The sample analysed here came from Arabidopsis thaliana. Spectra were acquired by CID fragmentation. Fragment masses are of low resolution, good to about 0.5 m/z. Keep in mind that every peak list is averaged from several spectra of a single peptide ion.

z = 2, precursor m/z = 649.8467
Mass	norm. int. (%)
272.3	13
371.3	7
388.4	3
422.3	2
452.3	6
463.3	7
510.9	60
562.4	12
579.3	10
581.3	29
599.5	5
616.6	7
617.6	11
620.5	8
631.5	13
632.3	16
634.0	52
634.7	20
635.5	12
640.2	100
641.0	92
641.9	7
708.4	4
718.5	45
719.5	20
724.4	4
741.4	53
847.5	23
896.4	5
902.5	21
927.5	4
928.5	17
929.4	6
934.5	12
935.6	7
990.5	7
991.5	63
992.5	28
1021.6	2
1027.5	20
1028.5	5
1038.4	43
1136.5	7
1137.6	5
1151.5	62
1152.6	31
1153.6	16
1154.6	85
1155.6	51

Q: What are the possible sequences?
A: (+144.10)-YGSEAIYVPR (confident, 99%)

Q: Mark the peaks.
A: 272.3 [y2], 371.3 [y3], 452.3 [b3], 581.3 [b4], 718.5 [y6], 719.5 [y6 isotope], 847.5 [y7], 928.5 [b7], 929.4 [b7 isotope], 934.5 [y8], 935.6 [y8 isotope], 991.5 [y9], 992.5 [y9 isotope], 1027.5 [b8], 1028.5 [b8 isotope]

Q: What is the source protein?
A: Carotenoid 9,10(9',10')-cleavage dioxygenase 1 (CCD1, O65572), residues 463 to 472.

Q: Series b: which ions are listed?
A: b3, b4, b7 and b8.

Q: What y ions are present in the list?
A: y2, y3, y6, y7, y8 and y9.

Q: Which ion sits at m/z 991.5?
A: The peak at m/z 991.5 belongs to y9, i.e. the last 9 residues (GSEAIYVPR), charge 1+.